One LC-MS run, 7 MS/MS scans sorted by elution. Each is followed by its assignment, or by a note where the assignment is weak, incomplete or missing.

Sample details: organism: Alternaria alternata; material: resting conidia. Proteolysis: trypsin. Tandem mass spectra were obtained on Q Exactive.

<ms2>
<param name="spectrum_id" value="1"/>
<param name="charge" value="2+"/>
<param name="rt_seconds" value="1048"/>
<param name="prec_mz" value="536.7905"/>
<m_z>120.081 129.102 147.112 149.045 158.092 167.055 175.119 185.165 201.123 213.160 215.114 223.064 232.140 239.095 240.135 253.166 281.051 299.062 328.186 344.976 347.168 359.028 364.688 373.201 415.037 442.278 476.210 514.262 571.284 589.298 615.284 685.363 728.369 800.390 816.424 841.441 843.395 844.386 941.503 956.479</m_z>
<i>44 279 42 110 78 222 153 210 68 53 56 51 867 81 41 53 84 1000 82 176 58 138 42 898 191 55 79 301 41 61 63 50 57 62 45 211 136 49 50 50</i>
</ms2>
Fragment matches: 175.119 (y1), 232.140 (y2), 347.168 (y3), 476.210 (y4), 373.201 (y6++), 213.160 (b2), 328.186 (b3), 841.441 (b7), 158.092 (y1-NH3), 215.114 (y2-NH3), 615.284 (y5-NH3), 728.369 (y6-NH3), 364.688 (y6-NH3++), 843.395 (y7-NH3), 956.479 (y8-NH3), 185.165 (a2), 514.262 (int. DIRE)
Sequence: VLDIREDGR [95%]
PTMs: none; Theoretical neutral mass: 1071.5673 Da; Explained intensity: 53%; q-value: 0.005; Residues whose order the peaks leave open: V1-L2, I4-R5

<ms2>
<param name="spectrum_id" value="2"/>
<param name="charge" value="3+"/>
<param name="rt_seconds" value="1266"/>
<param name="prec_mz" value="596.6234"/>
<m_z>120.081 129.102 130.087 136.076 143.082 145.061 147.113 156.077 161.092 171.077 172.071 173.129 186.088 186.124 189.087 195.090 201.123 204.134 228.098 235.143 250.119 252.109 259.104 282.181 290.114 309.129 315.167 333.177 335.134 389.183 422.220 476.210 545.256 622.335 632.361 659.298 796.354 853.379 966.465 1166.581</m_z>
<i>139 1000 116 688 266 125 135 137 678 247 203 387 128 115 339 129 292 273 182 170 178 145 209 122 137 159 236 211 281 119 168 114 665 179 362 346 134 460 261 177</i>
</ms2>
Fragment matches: 147.113 (y1), 204.134 (y2), 333.177 (y3), 545.256 (y5), 659.298 (y6), 796.354 (y7), 853.379 (y8), 966.465 (y9), 1166.581 (y11), 189.087 (b2), 129.102 (y1-H2O), 130.087 (y1-NH3), 186.124 (y2-H2O), 315.167 (y3-H2O), 171.077 (b2-H2O), 228.098 (b3-H2O), 161.092 (a2), 145.061 (int. SG), 172.071 (int. GN), 173.129 (int. VT-CO), 201.123 (int. VT), 252.109 (int. HN), 259.104 (int. SGN), 309.129 (int. GHN), 335.134 (int. GNY), 136.076 (imm Y)
Sequence: TSGNYVTVIGHNPDEGK [99%]
PTMs: none; Theoretical neutral mass: 1786.8486 Da; Explained intensity: 77%; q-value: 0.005; Residues whose order the peaks leave open: T1-S2, G3-V6, T7-V8, P13-D14

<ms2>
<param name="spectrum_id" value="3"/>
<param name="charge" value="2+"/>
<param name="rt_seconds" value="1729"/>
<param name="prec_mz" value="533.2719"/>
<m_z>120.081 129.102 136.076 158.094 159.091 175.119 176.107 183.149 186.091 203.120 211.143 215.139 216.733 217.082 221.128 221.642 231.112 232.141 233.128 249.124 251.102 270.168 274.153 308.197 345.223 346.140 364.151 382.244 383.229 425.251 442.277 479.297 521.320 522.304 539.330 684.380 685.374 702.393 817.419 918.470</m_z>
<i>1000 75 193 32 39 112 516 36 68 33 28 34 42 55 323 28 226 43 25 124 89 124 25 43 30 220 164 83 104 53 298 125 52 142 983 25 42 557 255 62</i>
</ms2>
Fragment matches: none made
Sequence: unassigned

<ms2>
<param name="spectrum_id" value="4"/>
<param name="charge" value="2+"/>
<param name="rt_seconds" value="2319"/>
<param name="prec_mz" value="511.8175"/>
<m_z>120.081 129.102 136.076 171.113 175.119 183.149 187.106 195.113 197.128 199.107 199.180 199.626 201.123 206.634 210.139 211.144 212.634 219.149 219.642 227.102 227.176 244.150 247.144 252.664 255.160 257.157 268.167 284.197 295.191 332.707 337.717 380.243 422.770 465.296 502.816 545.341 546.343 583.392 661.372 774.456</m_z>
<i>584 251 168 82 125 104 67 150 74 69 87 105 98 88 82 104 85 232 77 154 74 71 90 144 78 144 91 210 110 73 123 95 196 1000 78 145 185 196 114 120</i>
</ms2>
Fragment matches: 175.119 (y1), 545.341 (b5), 502.816 (prec-H2O++), 120.081 (imm F)
Sequence: KFVAVFRR [45%]

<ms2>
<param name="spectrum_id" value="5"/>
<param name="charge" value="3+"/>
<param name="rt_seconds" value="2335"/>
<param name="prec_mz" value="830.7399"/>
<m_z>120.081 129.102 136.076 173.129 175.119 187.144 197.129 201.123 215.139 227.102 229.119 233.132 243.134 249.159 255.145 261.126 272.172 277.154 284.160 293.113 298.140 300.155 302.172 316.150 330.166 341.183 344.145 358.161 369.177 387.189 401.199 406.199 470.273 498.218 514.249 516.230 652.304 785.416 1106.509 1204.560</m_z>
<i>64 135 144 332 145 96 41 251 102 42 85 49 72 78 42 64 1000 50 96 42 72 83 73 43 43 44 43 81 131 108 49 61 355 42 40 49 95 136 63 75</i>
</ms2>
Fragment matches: 175.119 (y1), 272.172 (y2), 785.416 (y7), 201.123 (b2), 302.172 (b3), 255.145 (y2-NH3), 284.160 (b3-H2O), 173.129 (a2), 187.144 (int. TL-CO), 197.129 (int. TL-H2O), 215.139 (int. TL), 229.119 (int. DL), 298.140 (int. DLS-H2O), 300.155 (int. LAD), 316.150 (int. DLS), 330.166 (int. LTD), 387.189 (int. ADLS), 514.249 (int. PSLTD)
Sequence: TVTLADLSMEKDDTNAPSLTDPR [60%]

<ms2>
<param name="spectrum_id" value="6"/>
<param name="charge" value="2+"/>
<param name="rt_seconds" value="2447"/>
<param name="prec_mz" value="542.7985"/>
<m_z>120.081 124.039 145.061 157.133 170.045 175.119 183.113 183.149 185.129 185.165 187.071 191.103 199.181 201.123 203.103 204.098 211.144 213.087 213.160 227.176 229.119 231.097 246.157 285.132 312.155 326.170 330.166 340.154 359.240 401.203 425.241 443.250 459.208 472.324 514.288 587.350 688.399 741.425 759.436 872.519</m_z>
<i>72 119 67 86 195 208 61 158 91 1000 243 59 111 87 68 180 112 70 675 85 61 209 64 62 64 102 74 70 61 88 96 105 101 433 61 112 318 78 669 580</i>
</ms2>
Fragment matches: none made
Sequence: unassigned
Some peaks fit a peptide that may have been co-isolated: VLIATDLLAR (2+), giving 175.119 (y1), 213.160 (b2), 246.157 (y2), 359.240 (y3), 472.324 (y4), 587.350 (y5), 688.399 (y6), 759.436 (y7), 872.519 (y8)

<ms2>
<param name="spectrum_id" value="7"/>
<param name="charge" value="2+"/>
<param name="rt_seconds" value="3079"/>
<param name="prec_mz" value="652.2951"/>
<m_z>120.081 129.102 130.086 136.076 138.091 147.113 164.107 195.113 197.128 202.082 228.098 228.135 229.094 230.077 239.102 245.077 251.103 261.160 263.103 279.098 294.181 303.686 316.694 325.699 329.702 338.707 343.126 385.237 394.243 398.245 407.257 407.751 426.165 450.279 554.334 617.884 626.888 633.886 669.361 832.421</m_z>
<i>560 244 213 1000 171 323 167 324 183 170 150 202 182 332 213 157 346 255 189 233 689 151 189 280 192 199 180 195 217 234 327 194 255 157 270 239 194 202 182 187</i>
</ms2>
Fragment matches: 147.113 (y1), 294.181 (y2), 554.334 (y4), 669.361 (y5), 832.421 (y6), 228.098 (b2), 343.126 (b3), 129.102 (y1-H2O), 130.086 (y1-NH3), 426.165 (int. YDF), 120.081 (imm F), 136.076 (imm Y)
Sequence: [Acetyl]-ANDEYDFLFK [95%]
PTMs: acetylation on the N-terminus; Theoretical neutral mass: 1302.5768 Da; Explained intensity: 41%; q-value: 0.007; Residues whose order the peaks leave open: A1-N2, F7-L8